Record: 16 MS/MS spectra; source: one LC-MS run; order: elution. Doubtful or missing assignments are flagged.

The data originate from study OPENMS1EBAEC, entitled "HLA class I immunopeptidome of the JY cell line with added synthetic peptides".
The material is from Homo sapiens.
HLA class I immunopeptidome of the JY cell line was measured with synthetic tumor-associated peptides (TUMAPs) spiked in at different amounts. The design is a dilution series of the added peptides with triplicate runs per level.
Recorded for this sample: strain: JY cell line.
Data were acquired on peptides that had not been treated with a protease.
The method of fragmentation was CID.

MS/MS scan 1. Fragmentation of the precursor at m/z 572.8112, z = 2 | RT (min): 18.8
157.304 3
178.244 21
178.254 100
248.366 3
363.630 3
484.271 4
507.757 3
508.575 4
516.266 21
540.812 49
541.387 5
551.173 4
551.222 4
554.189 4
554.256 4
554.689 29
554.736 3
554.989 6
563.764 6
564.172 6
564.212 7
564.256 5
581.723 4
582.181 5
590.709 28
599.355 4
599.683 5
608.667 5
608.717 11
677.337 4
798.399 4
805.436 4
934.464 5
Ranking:
1) PLEKLNHFF (0.90)
Bond coverage: 4 of 8 | Taxon: Homo sapiens | Residues the ladder does not order: P1-L2, N6-F9
Annotation: 564.26 = y(4), 677.34 = y(5), 805.44 = y(6), 934.46 = y(7)

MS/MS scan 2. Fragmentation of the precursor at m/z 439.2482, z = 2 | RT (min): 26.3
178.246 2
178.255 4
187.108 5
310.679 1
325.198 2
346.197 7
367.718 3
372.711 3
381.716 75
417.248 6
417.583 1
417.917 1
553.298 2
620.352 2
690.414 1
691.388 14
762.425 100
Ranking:
1) APRPPTAAP (0.95)
Bond coverage: 4 of 8 | Taxon: Homo sapiens | Residues the ladder does not order: A1-R3, P4-T6
Annotation: 187.11 = y(2), 553.30 = y(6), 325.20 = b(3), 620.35 = b(6), 310.68 = b(6)++, 691.39 = b(7), 346.20 = b(7)++, 762.43 = b(8), 381.72 = b(8)++, 372.71 = b(8)-H2O++

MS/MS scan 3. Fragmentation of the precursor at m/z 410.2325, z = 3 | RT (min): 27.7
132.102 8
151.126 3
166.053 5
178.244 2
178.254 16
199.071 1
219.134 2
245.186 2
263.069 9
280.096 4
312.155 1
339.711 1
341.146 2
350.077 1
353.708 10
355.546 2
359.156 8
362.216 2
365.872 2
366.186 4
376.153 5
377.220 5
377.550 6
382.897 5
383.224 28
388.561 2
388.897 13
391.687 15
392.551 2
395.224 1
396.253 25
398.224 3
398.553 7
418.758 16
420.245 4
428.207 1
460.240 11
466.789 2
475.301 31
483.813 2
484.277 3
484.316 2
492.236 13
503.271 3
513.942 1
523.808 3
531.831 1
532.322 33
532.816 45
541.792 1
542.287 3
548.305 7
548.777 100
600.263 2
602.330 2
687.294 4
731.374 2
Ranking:
1) KPRNVQILNM[Oxidation] (0.90)
Bond coverage: 4 of 9 | Taxon: Homo sapiens | Residues the ladder does not order: K1-Q6
Annotation: 166.05 = y(1), 280.10 = y(2), 362.22 = b(6)++, 418.76 = b(7)++, 475.30 = b(8)++, 532.32 = b(9)++, 263.07 = y(2)-NH3, 376.15 = y(3)-NH3, 542.29 = y(9)-NH3++, 466.79 = b(8)-NH3++, 523.81 = b(9)-NH3++, 388.90 = prec-CH4SO+++

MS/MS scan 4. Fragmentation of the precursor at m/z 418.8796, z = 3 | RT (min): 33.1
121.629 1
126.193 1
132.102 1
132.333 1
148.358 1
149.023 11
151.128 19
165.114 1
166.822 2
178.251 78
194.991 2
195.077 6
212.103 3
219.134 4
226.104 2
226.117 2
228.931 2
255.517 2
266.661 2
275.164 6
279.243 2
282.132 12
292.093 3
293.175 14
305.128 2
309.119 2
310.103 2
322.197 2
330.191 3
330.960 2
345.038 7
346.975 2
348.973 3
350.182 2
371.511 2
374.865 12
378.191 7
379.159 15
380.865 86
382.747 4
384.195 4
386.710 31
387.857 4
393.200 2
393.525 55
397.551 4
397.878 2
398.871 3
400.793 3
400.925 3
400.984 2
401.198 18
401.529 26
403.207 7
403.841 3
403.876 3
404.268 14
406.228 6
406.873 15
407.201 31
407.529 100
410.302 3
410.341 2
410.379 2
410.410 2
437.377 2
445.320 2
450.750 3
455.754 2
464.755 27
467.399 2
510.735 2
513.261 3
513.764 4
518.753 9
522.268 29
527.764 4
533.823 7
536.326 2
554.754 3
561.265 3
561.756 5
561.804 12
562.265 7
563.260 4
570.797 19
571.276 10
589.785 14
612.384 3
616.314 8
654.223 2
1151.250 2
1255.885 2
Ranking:
1) NPDGVRIM[Oxidation]HSL (0.99)
Bond coverage: 7 of 10 | Taxon: Homo sapiens | Residues the ladder does not order: G4-V5, I7-H9
Annotation: 132.10 = y(1), 219.13 = y(2), 616.31 = y(5), 386.71 = y(6)++, 464.76 = y(8)++, 522.27 = y(9)++, 570.80 = y(10)++, 380.87 = y(10)+++, 212.10 = b(2), 518.75 = b(9)++, 562.27 = b(10)++, 455.75 = y(8)-H2O++, 513.26 = y(9)-H2O++, 195.08 = b(2)-NH3, 309.12 = b(3)-H2O, 310.10 = b(3)-NH3, 397.55 = prec-CH4SO+++, 513.76 = y(9)-H2O++ isotope

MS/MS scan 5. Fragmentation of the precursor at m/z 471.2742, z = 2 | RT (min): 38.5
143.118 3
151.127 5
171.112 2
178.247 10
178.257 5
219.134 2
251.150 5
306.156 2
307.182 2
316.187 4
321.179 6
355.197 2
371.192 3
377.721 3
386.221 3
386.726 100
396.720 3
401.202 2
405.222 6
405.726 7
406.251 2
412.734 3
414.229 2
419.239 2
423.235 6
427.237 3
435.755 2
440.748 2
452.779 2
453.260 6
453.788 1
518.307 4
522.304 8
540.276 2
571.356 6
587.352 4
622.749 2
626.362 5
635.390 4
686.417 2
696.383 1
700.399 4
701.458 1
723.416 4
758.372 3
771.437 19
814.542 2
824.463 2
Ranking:
1) AVAEVRPSL (0.98)
Bond coverage: 7 of 8 | Taxon: Homo sapiens | Residues the ladder does not order: V5-R6
Annotation: 219.13 = y(2), 316.19 = y(3), 571.36 = y(5), 700.40 = y(6), 771.44 = y(7), 386.22 = y(7)++, 435.76 = y(8)++, 171.11 = b(2), 371.19 = b(4), 626.36 = b(6), 723.42 = b(7), 405.73 = b(8)++, 396.72 = b(8)-H2O++, 143.12 = a(2)
Probably co-isolated: APHLVGPHL (2+), giving 306.16 = b(3), 419.24 = b(4), 423.24 = y(4), 518.31 = b(5), 522.30 = y(5), 635.39 = y(6)

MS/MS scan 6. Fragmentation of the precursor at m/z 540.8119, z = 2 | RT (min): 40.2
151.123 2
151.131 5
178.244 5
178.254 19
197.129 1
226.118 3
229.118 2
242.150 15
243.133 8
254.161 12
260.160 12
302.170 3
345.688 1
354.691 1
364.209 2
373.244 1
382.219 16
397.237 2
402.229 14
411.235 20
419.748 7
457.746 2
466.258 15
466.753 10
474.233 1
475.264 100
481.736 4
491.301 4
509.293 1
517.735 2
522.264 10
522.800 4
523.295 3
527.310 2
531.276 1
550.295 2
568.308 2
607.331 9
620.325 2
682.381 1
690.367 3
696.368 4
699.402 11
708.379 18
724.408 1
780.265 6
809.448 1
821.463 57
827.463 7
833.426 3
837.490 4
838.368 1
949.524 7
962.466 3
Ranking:
1) RPQPQTLQL (0.99)
Bond coverage: 6 of 8 | Taxon: Homo sapiens | Residues the ladder does not order: R1-P2, P4-Q5
Annotation: 260.16 = y(2), 373.24 = y(3), 699.40 = y(6), 827.46 = y(7), 254.16 = b(2), 382.22 = b(3), 607.33 = b(5), 708.38 = b(6), 354.69 = b(6)++, 821.46 = b(7), 411.24 = b(7)++, 949.52 = b(8), 475.26 = b(8)++, 242.15 = y(2)-H2O, 243.13 = y(2)-NH3, 682.38 = y(6)-NH3, 809.45 = y(7)-H2O, 364.21 = b(3)-H2O, 690.37 = b(6)-H2O, 345.69 = b(6)-H2O++, 402.23 = b(7)-H2O++, 466.26 = b(8)-H2O++, 466.75 = b(8)-NH3++, 226.12 = int(PQ), 568.31 = int(PQTLQ)

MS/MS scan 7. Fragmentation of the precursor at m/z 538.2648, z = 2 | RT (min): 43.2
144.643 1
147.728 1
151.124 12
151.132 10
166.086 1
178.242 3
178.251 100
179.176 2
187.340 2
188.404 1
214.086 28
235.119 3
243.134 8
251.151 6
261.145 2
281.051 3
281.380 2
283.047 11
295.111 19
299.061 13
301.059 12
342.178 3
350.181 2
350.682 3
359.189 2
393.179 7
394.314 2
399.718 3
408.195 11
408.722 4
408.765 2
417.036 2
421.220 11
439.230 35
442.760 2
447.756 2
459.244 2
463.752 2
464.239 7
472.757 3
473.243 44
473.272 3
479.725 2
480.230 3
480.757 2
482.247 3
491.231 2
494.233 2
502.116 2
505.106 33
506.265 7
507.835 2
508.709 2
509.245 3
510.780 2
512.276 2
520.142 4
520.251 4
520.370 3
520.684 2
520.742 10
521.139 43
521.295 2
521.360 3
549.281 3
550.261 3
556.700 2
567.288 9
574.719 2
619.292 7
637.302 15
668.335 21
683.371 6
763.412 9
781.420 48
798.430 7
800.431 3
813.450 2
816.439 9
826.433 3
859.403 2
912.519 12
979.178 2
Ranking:
1) FM[Oxidation]LTQPHSV (0.99)
Bond coverage: 6 of 8 | Taxon: Homo sapiens | Residues the ladder does not order: F1-M2, H7-S8
Annotation: 342.18 = y(3), 439.23 = y(4), 567.29 = y(5), 668.34 = y(6), 781.42 = y(7), 295.11 = b(2), 408.20 = b(3), 509.25 = b(4), 637.30 = b(5), 479.73 = b(8)++, 421.22 = y(4)-H2O, 549.28 = y(5)-H2O, 550.26 = y(5)-NH3, 763.41 = y(7)-H2O, 491.23 = b(4)-H2O, 619.29 = b(5)-H2O, 506.27 = prec-CH4SO++

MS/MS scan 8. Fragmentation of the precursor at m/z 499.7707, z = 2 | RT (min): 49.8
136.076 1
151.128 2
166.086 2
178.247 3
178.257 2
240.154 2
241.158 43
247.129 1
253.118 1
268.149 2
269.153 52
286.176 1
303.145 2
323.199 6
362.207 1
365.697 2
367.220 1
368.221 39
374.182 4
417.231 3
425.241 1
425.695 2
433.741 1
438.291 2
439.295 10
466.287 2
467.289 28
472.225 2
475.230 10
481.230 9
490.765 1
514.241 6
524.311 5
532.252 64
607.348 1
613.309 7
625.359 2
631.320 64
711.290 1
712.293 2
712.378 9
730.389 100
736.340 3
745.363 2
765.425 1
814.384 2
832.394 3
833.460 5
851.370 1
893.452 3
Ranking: none found

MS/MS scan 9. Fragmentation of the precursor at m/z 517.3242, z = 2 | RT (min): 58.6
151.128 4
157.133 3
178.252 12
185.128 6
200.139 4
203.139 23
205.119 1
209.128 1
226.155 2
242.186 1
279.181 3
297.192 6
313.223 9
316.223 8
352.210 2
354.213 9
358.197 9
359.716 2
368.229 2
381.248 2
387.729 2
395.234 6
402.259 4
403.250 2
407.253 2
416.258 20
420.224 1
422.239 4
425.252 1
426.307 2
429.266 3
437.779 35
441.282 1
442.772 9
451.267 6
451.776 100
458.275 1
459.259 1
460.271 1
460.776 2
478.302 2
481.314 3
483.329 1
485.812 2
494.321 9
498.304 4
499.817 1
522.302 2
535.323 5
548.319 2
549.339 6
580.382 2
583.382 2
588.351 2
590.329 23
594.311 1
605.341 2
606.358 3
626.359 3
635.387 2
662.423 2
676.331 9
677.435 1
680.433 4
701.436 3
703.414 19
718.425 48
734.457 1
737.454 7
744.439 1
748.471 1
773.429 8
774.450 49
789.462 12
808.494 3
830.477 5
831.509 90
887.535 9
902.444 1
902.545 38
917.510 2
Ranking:
1) KPAGPPGILAL (0.99)
Bond coverage: 9 of 10 | Taxon: Homo sapiens | Residues the ladder does not order: K1-P2
Annotation: 203.14 = y(2), 316.22 = y(3), 583.38 = y(6), 680.43 = y(7), 737.45 = y(8), 808.49 = y(9), 226.16 = b(2), 297.19 = b(3), 354.21 = b(4), 451.27 = b(5), 548.32 = b(6), 605.34 = b(7), 718.43 = b(8), 359.72 = b(8)++, 831.51 = b(9), 416.26 = b(9)++, 902.55 = b(10), 451.78 = b(10)++, 185.13 = y(2)-H2O, 209.13 = b(2)-NH3, 279.18 = b(3)-H2O, 407.25 = b(9)-H2O++, 442.77 = b(10)-H2O++, 381.25 = int(PGIL), 420.22 = int(PAGPP), 478.30 = int(PPGIL), 549.34 = int(PPGILA)

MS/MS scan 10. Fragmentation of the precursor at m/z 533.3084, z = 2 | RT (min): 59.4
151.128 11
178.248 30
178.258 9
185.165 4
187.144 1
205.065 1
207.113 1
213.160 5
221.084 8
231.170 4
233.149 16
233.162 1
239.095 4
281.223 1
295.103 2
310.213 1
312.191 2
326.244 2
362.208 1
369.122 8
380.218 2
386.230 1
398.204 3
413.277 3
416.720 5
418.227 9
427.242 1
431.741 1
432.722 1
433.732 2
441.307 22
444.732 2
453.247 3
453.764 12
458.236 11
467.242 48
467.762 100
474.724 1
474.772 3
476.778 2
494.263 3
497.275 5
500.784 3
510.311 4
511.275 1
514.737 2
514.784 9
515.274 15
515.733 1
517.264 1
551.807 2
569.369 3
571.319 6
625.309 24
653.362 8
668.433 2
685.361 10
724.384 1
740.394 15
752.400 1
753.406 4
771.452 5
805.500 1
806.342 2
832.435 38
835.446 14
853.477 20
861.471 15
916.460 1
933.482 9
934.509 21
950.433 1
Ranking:
1) YPHQVPLVL (0.99)
Bond coverage: 5 of 8 | Taxon: Homo sapiens | Residues the ladder does not order: Y1-P2, Q4-V5, P6-L7
Annotation: 231.17 = y(2), 441.31 = y(4), 668.43 = y(6), 805.50 = y(7), 625.31 = b(5), 835.45 = b(7), 418.23 = b(7)++, 934.51 = b(8), 467.76 = b(8)++, 213.16 = y(2)-H2O, 326.24 = y(3)-H2O, 310.21 = int(VPL)
Probably co-isolated: RVSDINFTL (2+), giving 233.15 = y(2), 380.22 = y(3), 458.24 = b(4), 494.26 = y(4), 571.32 = b(5), 685.36 = b(6), 832.44 = b(7), 933.48 = b(8)

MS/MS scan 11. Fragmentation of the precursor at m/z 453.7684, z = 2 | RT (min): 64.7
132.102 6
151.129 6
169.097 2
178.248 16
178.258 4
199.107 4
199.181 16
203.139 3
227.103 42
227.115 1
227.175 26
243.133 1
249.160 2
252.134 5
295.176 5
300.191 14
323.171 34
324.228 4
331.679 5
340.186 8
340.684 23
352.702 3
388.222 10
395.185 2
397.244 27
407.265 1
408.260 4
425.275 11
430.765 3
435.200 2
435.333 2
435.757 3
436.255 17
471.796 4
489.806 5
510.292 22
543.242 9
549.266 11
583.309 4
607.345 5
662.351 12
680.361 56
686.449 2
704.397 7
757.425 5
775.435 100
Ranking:
1) LLPEGPPAI (0.99)
Bond coverage: 6 of 8 | Taxon: Homo sapiens | Residues the ladder does not order: E4-G5
Annotation: 132.10 = y(1), 203.14 = y(2), 300.19 = y(3), 397.24 = y(4), 583.31 = y(6), 680.36 = y(7), 227.18 = b(2), 324.23 = b(3), 510.29 = b(5), 607.35 = b(6), 704.40 = b(7), 775.44 = b(8), 662.35 = y(7)-H2O, 757.43 = b(8)-H2O, 199.18 = a(2), 169.10 = int(PA), 199.11 = int(PE-CO), 227.10 = int(PE), 252.13 = int(GPP), 323.17 = int(GPPA), 340.19 = int(LPE), 549.27 = int(PEGPPA)

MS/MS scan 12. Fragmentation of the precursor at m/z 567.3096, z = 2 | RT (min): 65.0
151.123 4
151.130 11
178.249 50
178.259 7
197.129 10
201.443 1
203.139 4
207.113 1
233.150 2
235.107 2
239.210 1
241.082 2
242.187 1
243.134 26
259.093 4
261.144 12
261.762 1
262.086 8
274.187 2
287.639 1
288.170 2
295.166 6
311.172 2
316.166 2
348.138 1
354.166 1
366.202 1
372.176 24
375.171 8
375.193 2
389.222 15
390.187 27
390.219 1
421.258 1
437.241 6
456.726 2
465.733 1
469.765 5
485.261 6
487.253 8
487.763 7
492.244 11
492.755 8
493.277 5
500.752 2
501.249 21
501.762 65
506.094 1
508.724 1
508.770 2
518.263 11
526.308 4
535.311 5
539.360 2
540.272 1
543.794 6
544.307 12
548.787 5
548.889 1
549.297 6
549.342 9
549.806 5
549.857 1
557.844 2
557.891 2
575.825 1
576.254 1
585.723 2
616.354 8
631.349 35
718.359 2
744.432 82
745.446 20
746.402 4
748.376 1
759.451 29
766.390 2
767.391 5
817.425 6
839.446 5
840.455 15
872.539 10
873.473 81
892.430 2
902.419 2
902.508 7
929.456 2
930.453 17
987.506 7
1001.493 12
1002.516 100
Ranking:
1) KLM[Oxidation]ELLEEI (0.99)
Bond coverage: 7 of 8 | Taxon: Homo sapiens | Residues the ladder does not order: K1-L2
Annotation: 261.14 = y(2), 390.19 = y(3), 616.35 = y(5), 892.43 = y(7), 242.19 = b(2), 389.22 = b(3), 518.26 = b(4), 631.35 = b(5), 744.43 = b(6), 873.47 = b(7), 437.24 = b(7)++, 1002.52 = b(8), 501.76 = b(8)++, 243.13 = y(2)-H2O, 372.18 = y(3)-H2O, 485.26 = y(4)-H2O, 987.51 = y(8)-H2O, 492.76 = b(8)-H2O++, 535.31 = prec-CH4SO++, 241.08 = int(EE-H2O), 259.09 = int(EE)
Probably co-isolated: NM[Oxidation]LPQIFRV (2+), giving 262.09 = b(2), 274.19 = y(2), 375.17 = b(3), 421.26 = y(3), 759.45 = y(6), 872.54 = y(7)

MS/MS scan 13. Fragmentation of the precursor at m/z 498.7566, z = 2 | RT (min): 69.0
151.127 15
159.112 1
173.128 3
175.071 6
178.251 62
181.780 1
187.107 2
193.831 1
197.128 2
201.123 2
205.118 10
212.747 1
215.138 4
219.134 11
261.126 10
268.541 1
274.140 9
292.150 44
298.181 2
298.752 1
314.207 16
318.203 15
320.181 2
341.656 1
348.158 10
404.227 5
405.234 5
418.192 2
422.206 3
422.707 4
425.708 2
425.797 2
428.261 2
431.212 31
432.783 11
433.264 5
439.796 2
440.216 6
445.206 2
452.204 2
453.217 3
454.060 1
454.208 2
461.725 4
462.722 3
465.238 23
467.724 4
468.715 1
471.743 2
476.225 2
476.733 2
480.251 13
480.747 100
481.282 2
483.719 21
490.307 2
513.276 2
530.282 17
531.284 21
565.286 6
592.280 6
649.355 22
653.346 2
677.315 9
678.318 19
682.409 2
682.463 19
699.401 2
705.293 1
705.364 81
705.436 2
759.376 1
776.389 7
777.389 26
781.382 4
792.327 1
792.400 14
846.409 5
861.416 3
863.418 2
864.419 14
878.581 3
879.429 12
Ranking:
1) M[Oxidation]LSPFISSV (0.99)
Bond coverage: 7 of 8 | Taxon: Homo sapiens | Residues the ladder does not order: M1-L2
Annotation: 205.12 = y(2), 292.15 = y(3), 405.23 = y(4), 649.36 = y(6), 261.13 = b(2), 348.16 = b(3), 445.21 = b(4), 592.28 = b(5), 705.36 = b(6), 792.40 = b(7), 879.43 = b(8), 187.11 = y(2)-H2O, 274.14 = y(3)-H2O, 197.13 = b(2)-CH4SO, 861.42 = b(8)-H2O
Probably co-isolated: TLSDIM[Oxidation]VSL (2+), giving 215.14 = b(2), 219.13 = y(2), 318.20 = y(3), 465.24 = y(4), 530.28 = b(5), 677.32 = b(6), 776.39 = b(7), 863.42 = b(8)

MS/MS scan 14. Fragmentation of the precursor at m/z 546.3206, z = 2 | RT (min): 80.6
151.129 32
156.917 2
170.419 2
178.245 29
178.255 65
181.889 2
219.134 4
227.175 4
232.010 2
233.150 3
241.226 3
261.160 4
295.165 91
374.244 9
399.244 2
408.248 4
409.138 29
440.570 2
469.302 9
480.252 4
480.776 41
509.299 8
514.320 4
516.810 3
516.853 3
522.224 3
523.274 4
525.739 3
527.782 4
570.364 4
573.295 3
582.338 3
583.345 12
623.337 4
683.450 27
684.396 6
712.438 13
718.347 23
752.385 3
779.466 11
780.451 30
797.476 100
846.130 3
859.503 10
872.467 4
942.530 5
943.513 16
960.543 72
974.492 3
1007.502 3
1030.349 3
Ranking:
1) IILENTIYL (0.99)
Bond coverage: 7 of 8 | Taxon: Homo sapiens | Residues the ladder does not order: none
Annotation: 295.17 = y(2), 408.25 = y(3), 509.30 = y(4), 623.34 = y(5), 752.39 = y(6), 227.18 = b(2), 469.30 = b(4), 583.35 = b(5), 684.40 = b(6), 797.48 = b(7), 960.54 = b(8), 779.47 = b(7)-H2O, 780.45 = b(7)-NH3, 942.53 = b(8)-H2O, 943.51 = b(8)-NH3
Probably co-isolated: FLLPVINEM[Oxidation] (2+), giving 261.16 = b(2), 374.24 = b(3), 409.14 = y(3), 522.22 = y(4), 570.36 = b(5), 683.45 = b(6), 718.35 = y(6)

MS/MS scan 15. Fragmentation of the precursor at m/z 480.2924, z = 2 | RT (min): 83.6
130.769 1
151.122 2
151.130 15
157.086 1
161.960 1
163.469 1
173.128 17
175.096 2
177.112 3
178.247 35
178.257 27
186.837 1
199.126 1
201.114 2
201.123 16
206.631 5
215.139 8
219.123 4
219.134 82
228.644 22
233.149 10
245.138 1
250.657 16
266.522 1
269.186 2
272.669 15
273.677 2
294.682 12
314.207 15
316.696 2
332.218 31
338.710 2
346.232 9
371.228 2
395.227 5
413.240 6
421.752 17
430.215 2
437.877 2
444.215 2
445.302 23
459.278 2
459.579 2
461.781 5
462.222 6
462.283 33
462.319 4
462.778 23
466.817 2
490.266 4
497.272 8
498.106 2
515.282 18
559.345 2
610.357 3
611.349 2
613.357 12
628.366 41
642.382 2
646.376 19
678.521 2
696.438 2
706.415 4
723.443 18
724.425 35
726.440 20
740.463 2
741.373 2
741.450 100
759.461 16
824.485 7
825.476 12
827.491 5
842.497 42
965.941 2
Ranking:
1) SIISNLITV (0.99)
Bond coverage: 7 of 8 | Taxon: Homo sapiens | Residues the ladder does not order: S1-I2
Annotation: 219.13 = y(2), 332.22 = y(3), 445.30 = y(4), 559.35 = y(5), 646.38 = y(6), 759.46 = y(7), 201.12 = b(2), 314.21 = b(3), 515.28 = b(5), 628.37 = b(6), 741.45 = b(7), 842.50 = b(8), 497.27 = b(5)-H2O, 610.36 = b(6)-H2O, 723.44 = b(7)-H2O, 724.43 = b(7)-NH3, 824.49 = b(8)-H2O, 825.48 = b(8)-NH3, 173.13 = a(2), 215.14 = int(IT)

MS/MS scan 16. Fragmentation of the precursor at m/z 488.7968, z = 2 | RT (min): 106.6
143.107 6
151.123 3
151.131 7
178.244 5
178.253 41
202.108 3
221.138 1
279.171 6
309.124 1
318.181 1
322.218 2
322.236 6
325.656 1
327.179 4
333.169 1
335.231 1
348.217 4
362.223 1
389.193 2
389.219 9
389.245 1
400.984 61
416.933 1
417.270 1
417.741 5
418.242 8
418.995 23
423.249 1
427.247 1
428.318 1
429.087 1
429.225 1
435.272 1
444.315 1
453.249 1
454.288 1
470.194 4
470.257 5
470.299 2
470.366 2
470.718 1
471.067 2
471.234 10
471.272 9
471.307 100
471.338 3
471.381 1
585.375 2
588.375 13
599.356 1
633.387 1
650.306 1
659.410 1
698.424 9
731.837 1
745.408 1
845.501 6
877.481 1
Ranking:
1) GLFAPLVFL (0.90)
Bond coverage: 5 of 8 | Taxon: Homo sapiens | Residues the ladder does not order: G1-F3, P5-L6
Annotation: 279.17 = y(2), 588.38 = y(5), 659.41 = y(6), 318.18 = b(3), 389.22 = b(4), 599.36 = b(6), 698.42 = b(7), 845.50 = b(8)